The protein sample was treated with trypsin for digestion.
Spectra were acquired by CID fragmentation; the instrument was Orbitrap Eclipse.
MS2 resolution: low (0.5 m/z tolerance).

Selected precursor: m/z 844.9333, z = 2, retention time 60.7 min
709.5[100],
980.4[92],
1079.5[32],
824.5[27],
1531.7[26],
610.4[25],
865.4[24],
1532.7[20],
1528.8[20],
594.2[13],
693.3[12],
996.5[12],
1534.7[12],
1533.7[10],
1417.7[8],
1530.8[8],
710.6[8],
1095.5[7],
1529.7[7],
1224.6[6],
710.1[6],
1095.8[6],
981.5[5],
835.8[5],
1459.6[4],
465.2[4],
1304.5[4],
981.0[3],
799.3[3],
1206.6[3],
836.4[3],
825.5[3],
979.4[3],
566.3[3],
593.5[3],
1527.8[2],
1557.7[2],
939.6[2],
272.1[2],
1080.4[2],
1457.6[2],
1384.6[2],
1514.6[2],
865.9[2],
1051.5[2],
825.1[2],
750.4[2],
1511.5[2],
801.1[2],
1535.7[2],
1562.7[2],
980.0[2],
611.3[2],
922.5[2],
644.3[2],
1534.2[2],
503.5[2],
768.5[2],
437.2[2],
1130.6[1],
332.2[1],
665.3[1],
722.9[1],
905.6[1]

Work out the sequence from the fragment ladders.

The neutral mass is 1687.852 Da for the 2+ precursor at m/z 844.9333.

y series (read from the C-terminus; start 19.018, water plus a proton):
y2 272.1: +253.1 = a gap that fits P + R (order open)
y? 610.4: +338.3 = an unread stretch
y? 709.5: +99.1 = V
y? 824.5: +115.0 = D
y? 996.5: +172.0 = a gap that fits A + T, or D + G (order open)
y? 1095.5: +99.0 = V
y? 1224.6: +129.1 = E
Delta mass, final y ion to intact peptide (MH+): 464.3 = C(+57.02) with the terminal +304.21

b series, reading in from the N-terminus, initial value a proton (1.007):
b1 465.2: +464.2 = C(+57.02) with the terminal +304.21
b2 594.2: +129.0 = E
b3 693.3: +99.1 = V
b4 750.4: +57.1 = G
b5 865.4: +115.0 = D
b6 980.4: +115.0 = D
b7 1079.5: +99.1 = V
b9 1304.5: +225.0 = a gap that fits P + Q (order open)
b10 1417.7: +113.2 = L/I
b11 1514.6: +96.9 = P
The gap from the last b ion to the whole peptide (MH+, less water) is 156.2, which corresponds to R

Result: [TMTpro]-C[Carbamidomethyl]EVGDDV<225.0>LPR, incomplete where a mass is shown. L is written for L/I.

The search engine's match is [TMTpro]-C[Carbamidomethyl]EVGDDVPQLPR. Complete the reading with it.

PQ accounts for the 225.0 gap (calc. 225.111).
Whole peptide: calculated 1687.852 Da, measured 1687.852.

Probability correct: 99%
Fragment assignments: 272.1 [y2] | 437.2 [a1] | 465.2 [b1] | 566.3 [a2] | 593.5 [y5-NH3] | 594.2 [b2] | 610.4 [y5] | 611.3 [y5 isotope] | 693.3 [b3] | 709.5 [y6] | 750.4 [b4] | 824.5 [y7] | 835.8 [precursor-H2O++] | 865.4 [b5] | 979.4 [y9-NH3] | 980.4 [b6] | 996.5 [y9] | 1079.5 [b7] | 1080.4 [b7 isotope] | 1095.5 [y10] | 1206.6 [y11-H2O] | 1224.6 [y11] | 1304.5 [b9] | 1417.7 [b10] | 1514.6 [b11]